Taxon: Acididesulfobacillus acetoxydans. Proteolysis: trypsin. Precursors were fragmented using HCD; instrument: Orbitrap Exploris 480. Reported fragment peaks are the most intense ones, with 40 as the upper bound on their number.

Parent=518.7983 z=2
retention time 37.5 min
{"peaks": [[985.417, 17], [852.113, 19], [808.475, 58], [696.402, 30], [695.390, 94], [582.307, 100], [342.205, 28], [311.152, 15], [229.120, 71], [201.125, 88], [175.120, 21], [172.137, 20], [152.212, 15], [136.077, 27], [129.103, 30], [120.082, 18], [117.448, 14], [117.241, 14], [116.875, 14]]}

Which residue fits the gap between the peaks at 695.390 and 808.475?
Between the peaks lies a gap of 113.085, matching leucine or isoleucine (L/I), for which the residue mass is 113.084.

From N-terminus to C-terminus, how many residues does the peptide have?
Residues: 8.

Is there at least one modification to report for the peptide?
No, nothing to report.

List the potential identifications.
DLLLYFPR
How sure: 99%

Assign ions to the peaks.
120.082 is Imm-F, 136.077 is Imm-Y, 175.120 is y1+, 201.125 is a2+, 229.120 is b2+, 342.205 is b3+, 582.307 is y4+, 695.390 is y5+, 808.475 is y6+

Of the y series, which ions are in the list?
y1, y4, y5 and y6.

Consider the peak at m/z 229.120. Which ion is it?
m/z 229.120 = b2+; the first 2 residues (DL), charge 1+.